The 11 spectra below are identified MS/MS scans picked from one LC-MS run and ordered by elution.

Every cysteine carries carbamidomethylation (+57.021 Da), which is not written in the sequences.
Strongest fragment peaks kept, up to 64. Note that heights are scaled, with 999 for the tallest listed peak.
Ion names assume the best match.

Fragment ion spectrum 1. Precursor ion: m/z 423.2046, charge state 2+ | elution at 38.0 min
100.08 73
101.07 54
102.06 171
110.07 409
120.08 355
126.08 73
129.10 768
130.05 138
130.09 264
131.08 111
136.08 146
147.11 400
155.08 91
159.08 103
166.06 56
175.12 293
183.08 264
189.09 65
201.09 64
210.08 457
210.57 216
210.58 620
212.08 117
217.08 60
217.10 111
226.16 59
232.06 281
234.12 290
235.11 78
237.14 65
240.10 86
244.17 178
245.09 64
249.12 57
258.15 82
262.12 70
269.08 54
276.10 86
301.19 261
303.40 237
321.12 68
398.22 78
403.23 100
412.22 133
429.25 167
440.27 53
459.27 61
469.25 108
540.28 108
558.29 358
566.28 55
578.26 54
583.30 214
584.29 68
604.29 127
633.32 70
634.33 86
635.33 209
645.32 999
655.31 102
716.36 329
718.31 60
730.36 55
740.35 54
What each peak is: Q immonium at 101.07; a1 at 102.06; y1-H2O at 129.10; b1 at 130.05; y1-NH3 at 130.09; y1 at 147.11; b2-H2O at 183.08; b2 at 201.09; y2-H2O at 226.16; y2 at 244.17; y3 at 301.19; y4-NH3 at 412.22; y4 at 429.25; y5-H2O at 540.28; y5 at 558.29; y6 at 645.32; y7 at 716.36
First choice: (+42.01)-SASEQGPK
How sure: 99%
Other contenders: n/a
Modifications: acetylation on the N-terminus
Precursor mass error: +2.3 ppm
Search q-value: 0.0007
Species: Drosophila melanogaster
Neutral mass: 844.395 Da

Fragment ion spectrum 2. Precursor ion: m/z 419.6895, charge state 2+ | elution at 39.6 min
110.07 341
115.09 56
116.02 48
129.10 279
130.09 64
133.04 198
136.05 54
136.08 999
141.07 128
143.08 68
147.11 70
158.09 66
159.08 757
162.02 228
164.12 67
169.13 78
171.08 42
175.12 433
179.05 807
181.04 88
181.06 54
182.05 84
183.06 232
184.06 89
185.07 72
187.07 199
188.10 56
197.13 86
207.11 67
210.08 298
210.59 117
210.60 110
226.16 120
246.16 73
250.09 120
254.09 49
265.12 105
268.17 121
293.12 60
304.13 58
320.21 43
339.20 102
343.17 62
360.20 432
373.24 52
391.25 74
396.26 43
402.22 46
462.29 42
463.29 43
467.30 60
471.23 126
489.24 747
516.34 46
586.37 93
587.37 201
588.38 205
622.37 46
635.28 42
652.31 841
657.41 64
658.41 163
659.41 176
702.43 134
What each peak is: Y immonium at 136.08; y1-NH3 at 158.09; a2 at 159.08; y1 at 175.12; b2 at 187.07; y2 at 246.16; YE-CO internal at 265.12; YE internal at 293.12; y3-NH3 at 343.17; y3 at 360.20; y4-H2O at 471.23; y4 at 489.24; y5-NH3 at 635.28; y5 at 652.31
First choice: DAYENAR
How sure: 99%
Other contenders: n/a
Modifications: none
Precursor mass error: +3.3 ppm
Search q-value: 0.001
Species: Drosophila melanogaster
Neutral mass: 837.364 Da

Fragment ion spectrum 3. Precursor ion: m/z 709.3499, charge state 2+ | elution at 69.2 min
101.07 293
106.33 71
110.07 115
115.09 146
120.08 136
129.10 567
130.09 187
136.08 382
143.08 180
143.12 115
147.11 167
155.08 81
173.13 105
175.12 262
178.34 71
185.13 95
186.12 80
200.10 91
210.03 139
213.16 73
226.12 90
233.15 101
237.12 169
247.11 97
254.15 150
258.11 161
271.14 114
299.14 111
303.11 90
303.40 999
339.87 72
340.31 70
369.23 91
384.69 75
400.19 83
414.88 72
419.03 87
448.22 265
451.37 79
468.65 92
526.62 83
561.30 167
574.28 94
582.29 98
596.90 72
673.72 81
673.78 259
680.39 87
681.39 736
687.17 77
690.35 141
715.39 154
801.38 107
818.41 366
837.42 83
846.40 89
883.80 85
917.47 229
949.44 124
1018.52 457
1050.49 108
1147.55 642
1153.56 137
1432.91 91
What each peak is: Q immonium at 101.07; a2 at 115.09; b2 at 143.08; y1 at 175.12; b3 at 271.14; b4 at 400.19; y4 at 448.22; y5 at 561.30; b6-H2O at 582.29; y6 at 690.35; y7-NH3 at 801.38; y7 at 818.41; y8 at 917.47; y9 at 1018.52; y10 at 1147.55
First choice: AAQETVQELGSER
How sure: 99%
Other contenders: n/a
Modifications: none
Precursor mass error: +0.5 ppm
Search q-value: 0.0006
Neutral mass: 1416.685 Da

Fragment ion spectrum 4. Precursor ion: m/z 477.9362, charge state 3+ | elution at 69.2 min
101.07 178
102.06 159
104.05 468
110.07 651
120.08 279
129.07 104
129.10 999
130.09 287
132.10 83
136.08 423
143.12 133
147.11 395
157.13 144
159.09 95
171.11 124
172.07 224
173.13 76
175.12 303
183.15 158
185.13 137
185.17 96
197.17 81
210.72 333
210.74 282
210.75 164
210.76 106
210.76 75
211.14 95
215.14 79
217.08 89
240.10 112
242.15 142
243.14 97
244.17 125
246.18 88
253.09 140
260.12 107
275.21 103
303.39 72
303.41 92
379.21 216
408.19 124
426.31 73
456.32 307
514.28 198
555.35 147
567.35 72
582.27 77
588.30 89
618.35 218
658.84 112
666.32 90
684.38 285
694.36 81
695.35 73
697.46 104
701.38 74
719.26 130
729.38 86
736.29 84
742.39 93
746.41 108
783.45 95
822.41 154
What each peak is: Q immonium at 101.07; E immonium at 102.06; M immonium at 104.05; y1-H2O at 129.10; y1-NH3 at 130.09; y1 at 147.11; y2 at 275.21; b4 at 426.31; b5 at 555.35; y5 at 618.35; y6-NH3 at 729.38; y6 at 746.41
First choice: KLALEMQDEVKK
How sure: 99%
Other contenders: n/a
Modifications: none
Precursor mass error: +4.5 ppm
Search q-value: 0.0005
Species: Drosophila melanogaster
Neutral mass: 1430.787 Da

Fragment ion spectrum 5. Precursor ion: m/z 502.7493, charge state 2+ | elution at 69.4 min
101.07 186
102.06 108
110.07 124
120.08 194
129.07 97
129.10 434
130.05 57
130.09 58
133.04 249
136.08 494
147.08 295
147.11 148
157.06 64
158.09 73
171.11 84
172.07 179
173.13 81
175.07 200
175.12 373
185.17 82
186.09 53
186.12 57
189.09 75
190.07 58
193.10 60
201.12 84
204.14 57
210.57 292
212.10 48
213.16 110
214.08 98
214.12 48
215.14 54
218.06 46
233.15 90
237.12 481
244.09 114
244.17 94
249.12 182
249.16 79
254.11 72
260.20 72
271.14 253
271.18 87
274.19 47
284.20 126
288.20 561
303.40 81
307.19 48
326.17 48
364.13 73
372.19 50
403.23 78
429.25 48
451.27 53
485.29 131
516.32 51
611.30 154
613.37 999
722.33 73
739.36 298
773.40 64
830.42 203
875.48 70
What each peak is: C(cam) immonium at 133.04; a2 at 147.08; b2-H2O at 157.06; y1-NH3 at 158.09; b2 at 175.07; y1 at 175.12; b3-H2O at 214.08; y2-NH3 at 271.18; y2 at 288.20; y5++ at 307.19; PID internal at 326.17; y3 at 403.23; y4 at 516.32; y5 at 613.37; y6 at 773.40; y7 at 830.42
First choice: SSGCPIDLR
How sure: 99%
Other contenders: n/a
Modifications: only the fixed ones
Precursor mass error: +8.3 ppm
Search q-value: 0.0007
Species: Drosophila melanogaster
Neutral mass: 1003.484 Da

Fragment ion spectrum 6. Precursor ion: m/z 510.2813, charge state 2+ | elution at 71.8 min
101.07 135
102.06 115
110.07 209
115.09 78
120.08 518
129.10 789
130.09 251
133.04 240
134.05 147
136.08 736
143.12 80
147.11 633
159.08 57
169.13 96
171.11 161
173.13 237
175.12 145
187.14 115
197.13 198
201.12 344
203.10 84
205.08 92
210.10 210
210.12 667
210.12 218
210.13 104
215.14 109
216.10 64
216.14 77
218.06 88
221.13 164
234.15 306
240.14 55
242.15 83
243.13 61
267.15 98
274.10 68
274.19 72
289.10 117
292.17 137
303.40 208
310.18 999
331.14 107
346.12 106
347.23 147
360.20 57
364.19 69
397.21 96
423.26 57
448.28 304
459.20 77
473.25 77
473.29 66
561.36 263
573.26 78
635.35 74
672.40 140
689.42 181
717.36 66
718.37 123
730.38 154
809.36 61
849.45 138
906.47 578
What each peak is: Q immonium at 101.07; y1-H2O at 129.10; y1-NH3 at 130.09; C(cam) immonium at 133.04; a2 at 143.12; y1 at 147.11; b2 at 171.11; y2-H2O at 216.14; y2 at 234.15; b3 at 331.14; GCQ internal at 346.12; y3 at 347.23; y4 at 448.28; b4 at 459.20; y5 at 561.36; y6-NH3 at 672.40; y6 at 689.42; y7 at 849.45; y8 at 906.47
First choice: LGCQITLSK
How sure: 99%
Other contenders: n/a
Modifications: only the fixed ones
Precursor mass error: -0.1 ppm
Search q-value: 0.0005
Species: Drosophila melanogaster
Neutral mass: 1018.548 Da

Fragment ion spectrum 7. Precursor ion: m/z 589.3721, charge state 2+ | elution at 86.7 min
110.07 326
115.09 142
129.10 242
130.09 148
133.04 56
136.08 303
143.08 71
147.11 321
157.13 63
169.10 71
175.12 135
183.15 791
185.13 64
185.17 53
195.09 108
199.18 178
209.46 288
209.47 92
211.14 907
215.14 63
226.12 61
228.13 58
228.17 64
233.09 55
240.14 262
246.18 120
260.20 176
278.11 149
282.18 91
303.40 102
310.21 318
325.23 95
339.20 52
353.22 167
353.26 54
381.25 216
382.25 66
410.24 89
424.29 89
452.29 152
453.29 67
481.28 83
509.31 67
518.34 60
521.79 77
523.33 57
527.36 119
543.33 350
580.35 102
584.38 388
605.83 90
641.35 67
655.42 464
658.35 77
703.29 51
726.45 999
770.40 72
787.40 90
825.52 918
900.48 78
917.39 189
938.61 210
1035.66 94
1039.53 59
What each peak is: a2 at 115.09; y1-H2O at 129.10; y1-NH3 at 130.09; b2 at 143.08; y1 at 147.11; AI-CO internal at 157.13; AP internal at 169.10; PL-CO internal at 183.15; AI internal at 185.13; PL internal at 211.14; AGP internal at 226.12; y2-H2O at 228.17; b3 at 240.14; y2 at 246.18; APL internal at 282.18; PLV internal at 310.21; a4 at 325.23; GPAI internal at 339.20; b4 at 353.22; APLV internal at 381.25; a5 at 424.29; b5 at 452.29; PLVAAG internal at 509.31; y11++ at 518.34; b6 at 523.33; y5 at 527.36; y6 at 584.38; y7 at 655.42; y8 at 726.45; y9 at 825.52; y10 at 938.61; y11 at 1035.66
First choice: AAPLVAAGPAIVK
How sure: 99%
Other contenders: n/a
Modifications: none
Precursor mass error: +5.6 ppm
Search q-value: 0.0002
Species: Drosophila melanogaster
Neutral mass: 1176.730 Da

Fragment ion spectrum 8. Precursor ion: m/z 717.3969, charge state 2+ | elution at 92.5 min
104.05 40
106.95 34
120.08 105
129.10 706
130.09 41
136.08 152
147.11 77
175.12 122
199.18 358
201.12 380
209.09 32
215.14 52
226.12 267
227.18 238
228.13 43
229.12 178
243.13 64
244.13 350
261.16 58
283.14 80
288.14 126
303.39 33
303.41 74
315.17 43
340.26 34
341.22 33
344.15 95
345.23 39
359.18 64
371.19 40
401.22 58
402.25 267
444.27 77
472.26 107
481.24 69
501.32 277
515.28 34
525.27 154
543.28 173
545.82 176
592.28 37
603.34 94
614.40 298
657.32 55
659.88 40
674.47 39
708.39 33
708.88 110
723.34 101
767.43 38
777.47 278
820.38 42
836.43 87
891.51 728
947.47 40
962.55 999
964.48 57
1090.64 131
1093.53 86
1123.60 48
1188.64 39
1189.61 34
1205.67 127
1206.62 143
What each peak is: Y immonium at 136.08; y1 at 175.12; a2 at 201.12; GGL internal at 228.13; b2 at 229.12; DK internal at 244.13; DKA internal at 315.17; b3 at 344.15; y3 at 345.23; y4 at 402.25; y5 at 501.32; a5 at 515.28; b5-H2O at 525.27; b5 at 543.28; y10++ at 545.82; y11++ at 603.34; y6 at 614.40; b6 at 657.32; y12++ at 659.88; p-H2O++ at 708.39; p-NH3++ at 708.88; y7 at 777.47; b7 at 820.38; y8 at 891.51; y9 at 962.55; y10 at 1090.64; y11-NH3 at 1188.64; y11 at 1205.67
First choice: DLDKANYIVGGLR
How sure: 99%
Other contenders: n/a
Modifications: none
Precursor mass error: +8.2 ppm
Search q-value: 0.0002
Neutral mass: 1432.779 Da

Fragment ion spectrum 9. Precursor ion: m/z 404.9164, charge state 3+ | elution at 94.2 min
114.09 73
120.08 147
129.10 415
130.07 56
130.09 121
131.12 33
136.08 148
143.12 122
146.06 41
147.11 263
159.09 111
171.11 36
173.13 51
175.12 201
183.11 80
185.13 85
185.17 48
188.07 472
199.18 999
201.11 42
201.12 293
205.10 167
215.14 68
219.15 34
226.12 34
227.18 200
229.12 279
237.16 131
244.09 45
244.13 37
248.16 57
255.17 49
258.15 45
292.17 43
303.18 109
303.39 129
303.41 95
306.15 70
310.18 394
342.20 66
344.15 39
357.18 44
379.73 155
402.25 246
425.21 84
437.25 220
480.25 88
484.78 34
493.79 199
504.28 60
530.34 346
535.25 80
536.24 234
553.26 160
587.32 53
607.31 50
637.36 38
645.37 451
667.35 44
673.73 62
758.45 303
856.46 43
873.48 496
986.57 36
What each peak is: y1 at 175.12; a2 at 199.18; ID-CO internal at 201.12; b2 at 227.18; ID internal at 229.12; DK internal at 244.13; y2 at 303.18; IID internal at 342.20; DLD internal at 344.15; y6++ at 379.73; y3 at 402.25; y7++ at 437.25; y8-H2O++ at 484.78; y8++ at 493.79; y4 at 530.34; y5 at 645.37; y6 at 758.45; y7-NH3 at 856.46; y7 at 873.48; y8 at 986.57
First choice: LIIDLDKVQR
How sure: 99%
Other contenders: n/a
Modifications: none
Precursor mass error: +3.0 ppm
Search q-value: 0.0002
Species: Drosophila melanogaster
Neutral mass: 1211.727 Da

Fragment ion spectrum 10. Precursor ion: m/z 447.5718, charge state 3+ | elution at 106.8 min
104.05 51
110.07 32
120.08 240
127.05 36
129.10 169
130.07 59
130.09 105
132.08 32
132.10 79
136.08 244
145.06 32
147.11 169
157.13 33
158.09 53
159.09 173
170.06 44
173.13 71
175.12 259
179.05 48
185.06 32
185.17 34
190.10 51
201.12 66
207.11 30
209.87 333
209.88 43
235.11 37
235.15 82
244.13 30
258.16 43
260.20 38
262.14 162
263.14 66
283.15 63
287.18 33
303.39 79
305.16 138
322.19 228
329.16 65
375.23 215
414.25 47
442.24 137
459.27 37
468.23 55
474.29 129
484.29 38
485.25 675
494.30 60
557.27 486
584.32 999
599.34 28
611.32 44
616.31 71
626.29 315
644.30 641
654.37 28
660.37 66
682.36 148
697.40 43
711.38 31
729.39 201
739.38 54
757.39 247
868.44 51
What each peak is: F immonium at 120.08; Y immonium at 136.08; y1-NH3 at 158.09; SI-CO internal at 173.13; y1 at 175.12; SI internal at 201.12; VY-CO internal at 235.15; VY internal at 263.14; y2-NH3 at 305.16; y2 at 322.19; b3 at 329.16; a4 at 414.25; b4 at 442.24; y3-NH3 at 468.23; y3 at 485.25; b5 at 557.27; y4 at 584.32; a6 at 616.31; b6-H2O at 626.29; b6 at 644.30; y5 at 697.40; a7 at 729.39; b7-H2O at 739.38; b7 at 757.39
First choice: RDGLDSIVYFR
How sure: 99%
Other contenders: n/a
Modifications: none
Precursor mass error: +3.8 ppm
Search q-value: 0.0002
Neutral mass: 1339.694 Da

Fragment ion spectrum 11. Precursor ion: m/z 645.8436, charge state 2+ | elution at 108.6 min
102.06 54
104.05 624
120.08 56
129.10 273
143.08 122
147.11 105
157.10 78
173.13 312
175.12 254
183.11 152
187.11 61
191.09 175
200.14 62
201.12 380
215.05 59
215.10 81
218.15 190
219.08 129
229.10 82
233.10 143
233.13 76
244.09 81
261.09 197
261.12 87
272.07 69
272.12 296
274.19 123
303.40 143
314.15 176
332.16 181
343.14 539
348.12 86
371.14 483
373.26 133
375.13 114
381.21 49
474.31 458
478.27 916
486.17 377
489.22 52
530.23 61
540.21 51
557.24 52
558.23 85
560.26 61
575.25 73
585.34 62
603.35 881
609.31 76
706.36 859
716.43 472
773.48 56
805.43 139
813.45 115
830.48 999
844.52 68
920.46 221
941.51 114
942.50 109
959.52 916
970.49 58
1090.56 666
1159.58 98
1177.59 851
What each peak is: E immonium at 102.06; M immonium at 104.05; a2 at 173.13; y1 at 175.12; b2-H2O at 183.11; SM-CO internal at 191.09; b2 at 201.12; SM internal at 219.08; ME-CO internal at 233.10; EN internal at 244.09; ME internal at 261.09; y2 at 274.19; b3-H2O at 314.15; b3 at 332.16; SME internal at 348.12; y3 at 373.26; MEN internal at 375.13; y4 at 474.31; b5-H2O at 557.24; b5-NH3 at 558.23; b5 at 575.25; y5-H2O at 585.34; y5 at 603.35; y6 at 716.43; y7-NH3 at 813.45; y7 at 830.48; y8-H2O at 941.51; y8-NH3 at 942.50; y8 at 959.52; y9 at 1090.56; y10-H2O at 1159.58; y10 at 1177.59
First choice: ISMENLETVVR
How sure: 99%
Other contenders: n/a
Modifications: none
Precursor mass error: +6.0 ppm
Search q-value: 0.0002
Species: Drosophila melanogaster
Neutral mass: 1289.673 Da

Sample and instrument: The sample was prepared from Drosophila melanogaster. Protein digestion was performed with trypsin. The fragmentation method was HCD.